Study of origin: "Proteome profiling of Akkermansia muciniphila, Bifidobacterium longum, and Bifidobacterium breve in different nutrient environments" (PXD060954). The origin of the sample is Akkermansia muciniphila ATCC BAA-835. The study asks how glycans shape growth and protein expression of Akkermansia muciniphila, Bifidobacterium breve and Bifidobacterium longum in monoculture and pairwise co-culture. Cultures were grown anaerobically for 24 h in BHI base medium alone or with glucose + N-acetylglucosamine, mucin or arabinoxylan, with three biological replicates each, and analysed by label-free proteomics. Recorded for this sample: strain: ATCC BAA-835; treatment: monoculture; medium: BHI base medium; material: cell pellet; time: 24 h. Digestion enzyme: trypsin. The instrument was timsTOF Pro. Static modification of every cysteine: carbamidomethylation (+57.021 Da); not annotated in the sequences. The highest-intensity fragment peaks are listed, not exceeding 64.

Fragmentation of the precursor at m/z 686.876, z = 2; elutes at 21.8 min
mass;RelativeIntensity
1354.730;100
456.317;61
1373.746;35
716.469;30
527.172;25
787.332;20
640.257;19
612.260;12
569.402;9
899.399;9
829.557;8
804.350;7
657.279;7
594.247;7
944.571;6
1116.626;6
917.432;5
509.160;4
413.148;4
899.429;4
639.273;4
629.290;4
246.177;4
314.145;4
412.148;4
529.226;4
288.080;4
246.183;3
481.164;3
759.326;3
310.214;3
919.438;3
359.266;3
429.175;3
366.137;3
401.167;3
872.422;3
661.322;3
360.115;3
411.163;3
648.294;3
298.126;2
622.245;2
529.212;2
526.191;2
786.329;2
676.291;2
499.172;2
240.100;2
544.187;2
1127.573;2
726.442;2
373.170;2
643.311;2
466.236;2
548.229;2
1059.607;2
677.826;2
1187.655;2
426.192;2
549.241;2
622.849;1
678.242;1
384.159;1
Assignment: QGAGDDIFIPIVK
Chance of being right: 99%
Other contenders: none in contention
Modifications: none
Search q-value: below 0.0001
Observed mass: 1371.737 Da
Order taken from the database: V12-K13
Marked peaks: b3-NH3 = 240.10, y2 = 246.18, internal GDD = 288.08, internal PIV = 310.21, b4 = 314.15, y3 = 359.27, internal GDDI = 401.17, b5-H2O = 411.16, b5-NH3 = 412.15, b5 = 429.18, y4 = 456.32, b6-H2O = 526.19, b6-NH3 = 527.17, y5 = 569.40, y12(2+) = 622.85, a7 = 629.29, b7-H2O = 639.27, b7-NH3 = 640.26, b7 = 657.28, y6 = 716.47, b8-H2O = 786.33, b8-NH3 = 787.33, b8 = 804.35, y7 = 829.56, b9-H2O = 899.43, b9 = 917.43, y8 = 944.57, y9 = 1059.61, y10 = 1116.63, b11 = 1127.57, y11 = 1187.66